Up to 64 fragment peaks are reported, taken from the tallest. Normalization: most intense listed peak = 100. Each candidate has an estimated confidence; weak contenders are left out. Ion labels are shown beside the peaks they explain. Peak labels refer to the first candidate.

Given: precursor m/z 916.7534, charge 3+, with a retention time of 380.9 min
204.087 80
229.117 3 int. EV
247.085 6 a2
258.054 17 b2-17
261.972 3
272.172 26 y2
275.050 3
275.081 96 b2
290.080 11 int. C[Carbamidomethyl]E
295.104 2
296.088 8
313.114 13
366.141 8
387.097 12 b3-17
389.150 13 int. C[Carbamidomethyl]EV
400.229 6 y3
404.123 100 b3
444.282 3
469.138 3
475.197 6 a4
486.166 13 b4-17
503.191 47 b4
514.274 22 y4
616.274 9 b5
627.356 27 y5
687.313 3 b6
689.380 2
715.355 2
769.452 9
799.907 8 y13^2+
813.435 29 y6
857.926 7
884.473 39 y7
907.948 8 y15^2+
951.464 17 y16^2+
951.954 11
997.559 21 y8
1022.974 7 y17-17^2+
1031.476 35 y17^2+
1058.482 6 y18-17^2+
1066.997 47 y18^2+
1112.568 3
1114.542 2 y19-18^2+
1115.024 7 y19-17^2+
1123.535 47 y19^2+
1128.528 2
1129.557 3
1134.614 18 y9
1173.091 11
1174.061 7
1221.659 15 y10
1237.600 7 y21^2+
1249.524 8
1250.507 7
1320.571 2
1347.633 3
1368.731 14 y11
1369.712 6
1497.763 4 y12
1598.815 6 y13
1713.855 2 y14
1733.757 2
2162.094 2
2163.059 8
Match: NC[Carbamidomethyl]EVIAC[Carbamidomethyl]STDTEFSHLAWINQPR
Chance of being right: 0.99
Monoisotopic mass: 2747.2432 Da | Error: -1.8 ppm | Matched intensity: 78% | Bond coverage: 20 of 22

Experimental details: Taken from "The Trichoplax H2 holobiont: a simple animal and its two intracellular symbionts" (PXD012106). The sample was sourced from Trichoplax sp. H2. Recorded for this sample: material: whole animals. Enzymatic digestion was performed using trypsin. Instrument used: Q Exactive. Fragmentation used: HCD.